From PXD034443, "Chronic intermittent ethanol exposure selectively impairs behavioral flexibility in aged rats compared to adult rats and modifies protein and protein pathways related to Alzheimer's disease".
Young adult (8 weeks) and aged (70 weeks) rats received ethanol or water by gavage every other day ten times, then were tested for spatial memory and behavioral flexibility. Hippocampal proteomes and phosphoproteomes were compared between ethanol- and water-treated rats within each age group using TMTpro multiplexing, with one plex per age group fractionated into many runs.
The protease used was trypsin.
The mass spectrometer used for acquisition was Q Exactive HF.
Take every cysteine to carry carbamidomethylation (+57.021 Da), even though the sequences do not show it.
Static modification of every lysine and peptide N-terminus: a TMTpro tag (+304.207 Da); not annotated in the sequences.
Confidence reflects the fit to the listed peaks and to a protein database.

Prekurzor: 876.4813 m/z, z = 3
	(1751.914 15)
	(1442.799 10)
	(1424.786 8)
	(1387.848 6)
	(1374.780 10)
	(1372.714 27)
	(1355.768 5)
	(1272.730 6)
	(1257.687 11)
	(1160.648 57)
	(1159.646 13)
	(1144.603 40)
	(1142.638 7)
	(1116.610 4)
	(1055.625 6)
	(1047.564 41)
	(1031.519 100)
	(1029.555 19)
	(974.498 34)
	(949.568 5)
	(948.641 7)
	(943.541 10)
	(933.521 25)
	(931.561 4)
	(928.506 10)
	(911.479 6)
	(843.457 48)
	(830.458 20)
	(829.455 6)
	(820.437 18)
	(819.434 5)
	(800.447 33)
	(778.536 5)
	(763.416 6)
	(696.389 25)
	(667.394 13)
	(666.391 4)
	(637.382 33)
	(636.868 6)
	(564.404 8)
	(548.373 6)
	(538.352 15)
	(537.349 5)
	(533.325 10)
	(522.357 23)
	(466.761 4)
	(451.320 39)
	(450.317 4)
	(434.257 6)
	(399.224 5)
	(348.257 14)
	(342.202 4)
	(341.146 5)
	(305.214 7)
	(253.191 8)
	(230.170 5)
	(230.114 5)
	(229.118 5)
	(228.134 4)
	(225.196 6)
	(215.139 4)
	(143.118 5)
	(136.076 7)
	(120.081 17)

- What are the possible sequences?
  EVYFMGLIDILTQYDAK 99%

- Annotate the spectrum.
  {"1031.52": "b6", "843.46": "b4", "1144.60": "b7", "451.32": "y1", "974.50": "b5", "637.38": "y3", "800.45": "y4", "1372.71": "b9", "696.39": "b3", "522.36": "y2", "1029.56": "y6", "120.08": "imm F", "1257.69": "b8", "928.51": "y5", "533.33": "b2", "1142.64": "y7", "305.21": "whole tag", "136.08": "imm Y", "911.48": "y5-17", "434.26": "b1", "399.22": "GLID internal", "229.12": "ID internal", "230.11": "TQ internal", "342.20": "LID internal", "1116.61": "a7", "215.14": "LT internal"}

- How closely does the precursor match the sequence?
  Since the calculated m/z is 876.4811, the error works out to +0.3 ppm.

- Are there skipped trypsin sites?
  None were missed.

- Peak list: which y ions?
  y1, y2, y3, y4, y5, y6 and y7.